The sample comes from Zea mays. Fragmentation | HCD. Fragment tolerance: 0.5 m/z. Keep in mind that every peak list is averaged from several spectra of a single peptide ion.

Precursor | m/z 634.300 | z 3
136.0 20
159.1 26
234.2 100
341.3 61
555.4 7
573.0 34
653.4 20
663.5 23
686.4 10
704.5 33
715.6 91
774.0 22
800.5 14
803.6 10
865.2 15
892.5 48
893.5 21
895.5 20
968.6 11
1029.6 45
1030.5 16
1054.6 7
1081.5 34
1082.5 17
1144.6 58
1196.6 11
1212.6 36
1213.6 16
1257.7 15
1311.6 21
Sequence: DGAIDATIDHANGWMVSK 90%
Bond coverage: 7 of 17; Residues whose order the peaks leave open: D1-G2, A3-D5, A6-T7, A11-V16, S17-K18
Marked peaks:
159.1: immonium W
234.2: y2+
573.0: y10++
715.6: y13++
865.2: y16++
892.5: y8+
1029.6: y9+
1030.5: y9+ M+1
1144.6: y10+
1257.7: y11+